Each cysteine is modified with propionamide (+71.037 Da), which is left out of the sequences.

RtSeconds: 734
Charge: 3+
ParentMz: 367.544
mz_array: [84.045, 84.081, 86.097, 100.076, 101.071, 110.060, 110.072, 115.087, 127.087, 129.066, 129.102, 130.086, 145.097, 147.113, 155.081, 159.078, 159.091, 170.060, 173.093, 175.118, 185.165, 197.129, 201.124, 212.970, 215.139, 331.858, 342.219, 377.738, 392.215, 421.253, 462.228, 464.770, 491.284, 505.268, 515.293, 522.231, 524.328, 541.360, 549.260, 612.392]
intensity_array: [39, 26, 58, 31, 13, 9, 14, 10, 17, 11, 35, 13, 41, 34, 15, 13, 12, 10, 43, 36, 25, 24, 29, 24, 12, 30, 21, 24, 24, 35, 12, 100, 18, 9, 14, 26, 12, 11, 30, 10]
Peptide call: ATSSAAAPLRR (99%)
PTMs: none; Molecular formula: C45H81N17O15; Theoretical neutral mass: 1099.6098 Da; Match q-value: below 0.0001; Measured neutral mass: 1099.610 Da
Ions assigned:
  86.097 L/I immonium
  145.097 a2
  155.081 b2-H2O
  159.078 int(SA)
  173.093 b2
  175.118 y1
  342.219 y6++
  377.738 y7++
  421.253 y8++
  464.770 y9++
  515.293 y10++
  524.328 y4-NH3
  541.360 y4
  612.392 y5

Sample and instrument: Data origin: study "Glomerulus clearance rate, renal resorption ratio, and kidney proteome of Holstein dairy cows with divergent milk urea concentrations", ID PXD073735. Species of origin: Bos taurus. Sample conditions: strain: German Holstein; material: kidney cortex and medulla; medium: total mixed ration, 15% crude protein. The proteins were cleaved with trypsin. Instrument | Q Exactive HF.